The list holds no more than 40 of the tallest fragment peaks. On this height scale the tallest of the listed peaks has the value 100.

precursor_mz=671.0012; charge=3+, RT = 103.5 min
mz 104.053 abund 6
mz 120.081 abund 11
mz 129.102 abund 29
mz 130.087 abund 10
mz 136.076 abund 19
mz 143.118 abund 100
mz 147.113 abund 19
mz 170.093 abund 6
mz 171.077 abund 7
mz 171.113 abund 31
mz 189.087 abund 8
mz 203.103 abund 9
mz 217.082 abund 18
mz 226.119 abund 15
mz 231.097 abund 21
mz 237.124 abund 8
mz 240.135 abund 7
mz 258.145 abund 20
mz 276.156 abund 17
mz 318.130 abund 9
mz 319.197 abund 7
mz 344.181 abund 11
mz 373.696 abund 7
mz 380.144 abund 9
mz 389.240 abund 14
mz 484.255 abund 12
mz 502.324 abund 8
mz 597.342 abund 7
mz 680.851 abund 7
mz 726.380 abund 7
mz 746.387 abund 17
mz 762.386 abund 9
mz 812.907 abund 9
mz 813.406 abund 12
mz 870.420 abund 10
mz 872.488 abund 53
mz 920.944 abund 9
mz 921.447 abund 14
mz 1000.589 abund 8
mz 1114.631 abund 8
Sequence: GLTDTYDMNKPSWLIEK
Reliability: very strong
PTMs: none
Chemical formula: C90H139N21O29S
Error: +2.5 ppm
Explained intensity: 79%
Backbone bonds with an ion: 12 of 16
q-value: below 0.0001
Measured neutral mass: 2009.982 Da
Residues the ladder does not order: G1-L2, D7-M8, P11-W13
Annotated peaks:
mz 104.053 abund 6 (imm(M))
mz 120.081 abund 11 (unknown)
mz 129.102 abund 29 (y(1)-H2O)
mz 130.087 abund 10 (y(1)-NH3)
mz 136.076 abund 19 (imm(Y))
mz 143.118 abund 100 (a(2))
mz 147.113 abund 19 (y(1))
mz 170.093 abund 6 (unknown)
mz 171.077 abund 7 (unknown)
mz 171.113 abund 31 (b(2))
mz 189.087 abund 8 (internal TD-CO)
mz 203.103 abund 9 (unknown)
mz 217.082 abund 18 (internal TD)
mz 226.119 abund 15 (unknown)
mz 231.097 abund 21 (unknown)
mz 237.124 abund 8 (unknown)
mz 240.135 abund 7 (unknown)
mz 258.145 abund 20 (y(2)-H2O)
mz 276.156 abund 17 (y(2))
mz 318.130 abund 9 (internal TDT)
mz 319.197 abund 7 (unknown)
mz 344.181 abund 11 (unknown)
mz 373.696 abund 7 (unknown)
mz 380.144 abund 9 (internal DTY)
mz 389.240 abund 14 (y(3))
mz 484.255 abund 12 (internal PSWL)
mz 502.324 abund 8 (y(4))
mz 597.342 abund 7 (internal PSWLI)
mz 680.851 abund 7 (y(11) 2+)
mz 726.380 abund 7 (internal PSWLIE)
mz 746.387 abund 17 (unknown)
mz 762.386 abund 9 (y(12) 2+)
mz 812.907 abund 9 (y(13) 2+)
mz 813.406 abund 12 (y(13) 2+ isotope)
mz 870.420 abund 10 (y(14) 2+)
mz 872.488 abund 53 (y(7))
mz 920.944 abund 9 (y(15) 2+)
mz 921.447 abund 14 (y(15) 2+ isotope)
mz 1000.589 abund 8 (y(8))
mz 1114.631 abund 8 (y(9))

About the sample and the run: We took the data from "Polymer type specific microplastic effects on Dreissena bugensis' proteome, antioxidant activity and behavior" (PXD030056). The sample was obtained from Dreissena rostriformis bugensis. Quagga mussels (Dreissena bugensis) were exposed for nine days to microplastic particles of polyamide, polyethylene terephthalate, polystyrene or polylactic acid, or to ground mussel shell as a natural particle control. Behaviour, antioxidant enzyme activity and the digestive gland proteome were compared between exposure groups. Sample details: material: digestive gland. Digested with trypsin. Spectra were acquired on Q Exactive HF-X.